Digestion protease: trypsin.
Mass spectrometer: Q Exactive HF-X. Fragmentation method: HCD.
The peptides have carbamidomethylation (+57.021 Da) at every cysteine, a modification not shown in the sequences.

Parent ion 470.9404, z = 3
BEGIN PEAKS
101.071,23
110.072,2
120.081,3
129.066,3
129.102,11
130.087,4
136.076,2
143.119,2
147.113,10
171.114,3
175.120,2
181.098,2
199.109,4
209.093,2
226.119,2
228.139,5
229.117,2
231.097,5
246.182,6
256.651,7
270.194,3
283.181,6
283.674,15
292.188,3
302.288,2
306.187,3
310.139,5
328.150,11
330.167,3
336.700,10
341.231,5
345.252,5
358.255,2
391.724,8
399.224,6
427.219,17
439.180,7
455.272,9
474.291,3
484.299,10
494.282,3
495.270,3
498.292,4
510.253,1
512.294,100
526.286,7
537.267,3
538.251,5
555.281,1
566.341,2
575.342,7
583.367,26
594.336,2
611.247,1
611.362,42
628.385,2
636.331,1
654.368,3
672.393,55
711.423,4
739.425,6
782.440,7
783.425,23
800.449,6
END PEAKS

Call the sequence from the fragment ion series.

Precursor neutral mass is 1409.799 Da (m/z 470.9404, charge state 3+).

For the y series, read from the C-terminus and start from water plus a proton (19.018):
y1 147.113: +128.095 = K
y2 246.182: +99.069 = V
y3 345.252: +99.070 = V
y4 474.291: +129.039 = E
y5 575.342: +101.051 = T
y6 672.393: +97.051 = P
y7 800.449: +128.056 = Q
MH+ exceeds the last y ion by 610.36, corresponding to a stretch of undetermined residues

For the b series, read from the N-terminus and start from a proton (1.007):
b2 270.194: +269.187 = a gap that fits L/I + R (order open)
b3 341.231: +71.037 = A
b4 455.272: +114.041 = N
b5 512.294: +57.022 = G
b6 611.362: +99.068 = V
b7 739.425: +128.063 = Q

Together the steps give (269.187 Da)ANGVQPTEVVK, with each open stretch written as its mass.

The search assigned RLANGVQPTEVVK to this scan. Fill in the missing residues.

269.187 Da is RL, whose residues add up to 269.185.
Its calculated mass is 1409.799 Da, and the precursor gives 1409.799.

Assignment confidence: 99%
Peaks accounted for: 101.071 immonium Q; 129.102 y1-H2O; 130.087 y1-NH3; 147.113 y1; 171.114 internal PT-CO; 181.098 internal PT-H2O; 199.109 internal PT; 226.119 internal QP; 228.139 b4(2+); 229.117 internal EV; 231.097 internal TE; 246.182 y2; 256.651 b5(2+); 270.194 b2; 306.187 b6(2+); 310.139 internal PTE-H2O; 328.150 internal PTE; 330.167 internal TEV; 336.700 y6(2+); 341.231 b3; 345.252 y3; 391.724 y7-H2O(2+); 427.219 internal PTEV; 455.272 b4; 474.291 y4; 484.299 a5; 494.282 b5-H2O; 495.270 b5-NH3; 512.294 b5; 526.286 internal PTEVV; 575.342 y5; 583.367 a6; 594.336 b6-NH3; 611.362 b6; 672.393 y6; 711.423 a7; 739.425 b7; 782.440 y7-H2O; 783.425 y7-NH3; 800.449 y7